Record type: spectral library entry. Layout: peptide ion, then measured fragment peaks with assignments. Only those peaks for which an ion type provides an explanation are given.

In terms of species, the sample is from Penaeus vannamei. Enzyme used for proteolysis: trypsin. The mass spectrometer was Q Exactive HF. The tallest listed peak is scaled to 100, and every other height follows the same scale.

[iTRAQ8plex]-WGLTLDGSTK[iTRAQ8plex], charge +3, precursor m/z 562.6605
159.09, 16 "imm W"
451.31, 100 "y1"
463.29, 10 "a1"
491.29, 42 "b1"
534.35, 83 "y2-H2O"
548.30, 53 "b2"
552.36, 37 "y2"
633.40, 15 "a3"
639.40, 11 "y3"
661.39, 42 "b3"
696.42, 25 "y4"
744.43, 31 "b4-H2O"
762.45, 30 "b4"
811.44, 18 "y5"
Reliability: very high

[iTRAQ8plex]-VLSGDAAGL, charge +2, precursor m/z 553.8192
132.10, 59 "y1"
171.11, 10 "y2-H2O"
189.12, 70 "y2"
242.08, 9 "int SGD-H2O"
260.09, 15 "int SGD"
305.21, 42 "intact tag"
373.17, 10 "int LSGD"
376.28, 6 "a1"
404.27, 100 "b1"
517.36, 40 "b2"
604.39, 13 "b3"
661.41, 7 "b4"
776.44, 87 "b5"
847.48, 49 "b6"
918.51, 20 "b7"
975.54, 13 "b8"
Reliability: very high

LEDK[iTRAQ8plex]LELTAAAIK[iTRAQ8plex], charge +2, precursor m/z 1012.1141
243.13, 4 "b2"
305.21, 29 "intact tag"
451.32, 100 "y1"
564.40, 28 "y2"
635.44, 24 "y3"
659.38, 4 "b9²⁺"
706.48, 16 "y4"
777.51, 17 "y5"
790.46, 17 "b4"
833.54, 24 "y10²⁺"
875.55, 5 "a5"
878.56, 20 "y6"
891.06, 8 "y11²⁺"
903.55, 17 "b5"
991.65, 15 "y7"
1003.11, 4 "precursor-H2O²⁺"
1032.58, 18 "b6"
1102.68, 6 "y8-H2O"
1120.69, 14 "y8"
1145.67, 12 "b7"
1228.71, 5 "b8-H2O"
1233.77, 6 "y9"
1246.72, 8 "b8"
1299.74, 4 "b9-H2O"
1317.76, 9 "b9"
1388.79, 15 "b10"
1459.83, 18 "b11"
1572.91, 12 "b12"
Reliability: very high

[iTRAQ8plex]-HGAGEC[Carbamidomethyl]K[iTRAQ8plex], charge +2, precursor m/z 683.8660
110.07, 15 "imm H"
305.21, 50 "intact tag"
414.27, 56 "a1"
442.27, 100 "b1"
451.31, 27 "y1"
499.29, 15 "b2"
570.32, 11 "b3"
611.34, 9 "y2"
674.86, 7 "precursor-H2O²⁺"
675.36, 6 "precursor-NH3²⁺"
756.38, 5 "b5"
797.40, 9 "y4"
868.44, 7 "y5"
916.41, 19 "b6"
925.47, 51 "y6"
Reliability: high

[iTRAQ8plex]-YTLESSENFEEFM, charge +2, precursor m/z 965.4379
102.06, 26 "imm E"
104.05, 13 "imm M"
136.08, 23 "imm Y"
150.06, 61 "y1"
297.13, 76 "y2"
388.15, 15 "int FEE-H2O"
406.16, 14 "int FEE"
440.28, 23 "a1"
468.27, 100 "b1"
551.31, 27 "b2-H2O"
569.32, 47 "b2"
664.39, 19 "b3-H2O"
682.40, 45 "b3"
793.43, 11 "b4-H2O"
811.45, 85 "b4"
880.47, 21 "b5-H2O"
967.51, 28 "b6-H2O"
985.52, 19 "b6"
1228.59, 69 "b8"
1375.66, 11 "b9"
Reliability: very high